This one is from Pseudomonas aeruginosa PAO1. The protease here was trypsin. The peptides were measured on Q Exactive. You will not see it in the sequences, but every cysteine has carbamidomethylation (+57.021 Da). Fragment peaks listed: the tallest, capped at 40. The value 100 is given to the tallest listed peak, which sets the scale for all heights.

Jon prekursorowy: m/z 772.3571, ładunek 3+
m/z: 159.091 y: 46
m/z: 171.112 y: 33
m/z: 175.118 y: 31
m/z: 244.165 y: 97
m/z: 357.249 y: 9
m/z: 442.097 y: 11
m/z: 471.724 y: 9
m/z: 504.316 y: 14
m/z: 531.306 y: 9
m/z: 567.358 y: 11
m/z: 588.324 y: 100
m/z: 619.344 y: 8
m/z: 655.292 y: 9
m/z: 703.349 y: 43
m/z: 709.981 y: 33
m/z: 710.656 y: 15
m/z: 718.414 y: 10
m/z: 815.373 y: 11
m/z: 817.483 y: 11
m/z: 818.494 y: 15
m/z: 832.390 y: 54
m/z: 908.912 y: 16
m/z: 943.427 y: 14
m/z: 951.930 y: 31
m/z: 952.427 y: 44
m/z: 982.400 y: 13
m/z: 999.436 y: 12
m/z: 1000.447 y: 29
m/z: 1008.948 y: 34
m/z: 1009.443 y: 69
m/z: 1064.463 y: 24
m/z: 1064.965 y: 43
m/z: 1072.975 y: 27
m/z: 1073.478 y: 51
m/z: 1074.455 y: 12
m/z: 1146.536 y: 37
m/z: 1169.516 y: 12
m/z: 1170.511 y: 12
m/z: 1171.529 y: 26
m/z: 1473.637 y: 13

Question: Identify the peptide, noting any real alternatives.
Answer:
#1 AVQNSWRPDDWQEDGGWLR: 99%

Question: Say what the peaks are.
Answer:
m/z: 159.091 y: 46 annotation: immonium W
m/z: 171.112 y: 33 annotation: b2
m/z: 175.118 y: 31 annotation: y1
m/z: 244.165 y: 97 annotation: unassigned
m/z: 357.249 y: 9 annotation: unassigned
m/z: 442.097 y: 11 annotation: unassigned
m/z: 471.724 y: 9 annotation: y8-H2O++
m/z: 504.316 y: 14 annotation: unassigned
m/z: 531.306 y: 9 annotation: y4
m/z: 567.358 y: 11 annotation: unassigned
m/z: 588.324 y: 100 annotation: y5
m/z: 619.344 y: 8 annotation: unassigned
m/z: 655.292 y: 9 annotation: unassigned
m/z: 703.349 y: 43 annotation: y6
m/z: 709.981 y: 33 annotation: unassigned
m/z: 710.656 y: 15 annotation: unassigned
m/z: 718.414 y: 10 annotation: unassigned
m/z: 815.373 y: 11 annotation: y13++
m/z: 817.483 y: 11 annotation: unassigned
m/z: 818.494 y: 15 annotation: unassigned
m/z: 832.390 y: 54 annotation: y7
m/z: 908.912 y: 16 annotation: unassigned
m/z: 943.427 y: 14 annotation: y8-NH3
m/z: 951.930 y: 31 annotation: y15++
m/z: 952.427 y: 44 annotation: y15++ isotope
m/z: 982.400 y: 13 annotation: unassigned
m/z: 999.436 y: 12 annotation: unassigned
m/z: 1000.447 y: 29 annotation: y16-NH3++
m/z: 1008.948 y: 34 annotation: y16++
m/z: 1009.443 y: 69 annotation: y16++ isotope
m/z: 1064.463 y: 24 annotation: y17-NH3++
m/z: 1064.965 y: 43 annotation: y17-NH3++ isotope
m/z: 1072.975 y: 27 annotation: y17++
m/z: 1073.478 y: 51 annotation: y17++ isotope
m/z: 1074.455 y: 12 annotation: unassigned
m/z: 1146.536 y: 37 annotation: y9
m/z: 1169.516 y: 12 annotation: b10
m/z: 1170.511 y: 12 annotation: b10 isotope
m/z: 1171.529 y: 26 annotation: unassigned
m/z: 1473.637 y: 13 annotation: y12

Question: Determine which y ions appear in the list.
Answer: y1, y4, y5, y6, y7, y9, y12, y13, y15, y16 and y17.